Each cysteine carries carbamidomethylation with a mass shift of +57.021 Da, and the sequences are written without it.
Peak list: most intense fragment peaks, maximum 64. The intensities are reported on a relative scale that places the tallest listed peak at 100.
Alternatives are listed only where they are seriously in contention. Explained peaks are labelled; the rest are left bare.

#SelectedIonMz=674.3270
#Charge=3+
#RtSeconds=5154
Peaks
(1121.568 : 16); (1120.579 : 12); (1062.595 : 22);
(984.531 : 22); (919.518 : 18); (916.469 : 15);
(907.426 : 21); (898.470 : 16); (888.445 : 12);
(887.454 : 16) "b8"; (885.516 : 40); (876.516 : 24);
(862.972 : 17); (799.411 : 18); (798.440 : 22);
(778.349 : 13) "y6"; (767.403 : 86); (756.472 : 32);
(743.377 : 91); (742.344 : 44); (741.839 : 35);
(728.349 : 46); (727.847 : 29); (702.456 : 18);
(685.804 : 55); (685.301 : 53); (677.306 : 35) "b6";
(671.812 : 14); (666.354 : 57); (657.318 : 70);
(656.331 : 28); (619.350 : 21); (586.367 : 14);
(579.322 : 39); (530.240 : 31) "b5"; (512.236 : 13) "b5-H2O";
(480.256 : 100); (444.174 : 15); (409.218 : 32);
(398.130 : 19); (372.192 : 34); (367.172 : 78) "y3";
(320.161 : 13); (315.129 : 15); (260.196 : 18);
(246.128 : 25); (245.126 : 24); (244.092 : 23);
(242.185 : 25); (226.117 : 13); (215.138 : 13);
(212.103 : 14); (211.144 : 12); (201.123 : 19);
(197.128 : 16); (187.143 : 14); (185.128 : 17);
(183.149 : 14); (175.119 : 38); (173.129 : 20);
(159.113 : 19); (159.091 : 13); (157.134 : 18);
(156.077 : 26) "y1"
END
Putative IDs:
- LGTEEFPLIDQTFYPNH - moderate

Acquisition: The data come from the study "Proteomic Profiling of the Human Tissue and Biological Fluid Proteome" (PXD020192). The origin of the sample is Homo sapiens. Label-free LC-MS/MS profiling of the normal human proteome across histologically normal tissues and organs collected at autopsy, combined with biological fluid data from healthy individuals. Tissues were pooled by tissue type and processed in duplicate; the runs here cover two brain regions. Conditions of this sample: material: frontal cortex; clinical group: normal. For digestion, trypsin was used. Fragment spectra were generated by HCD and measured on Q Exactive HF.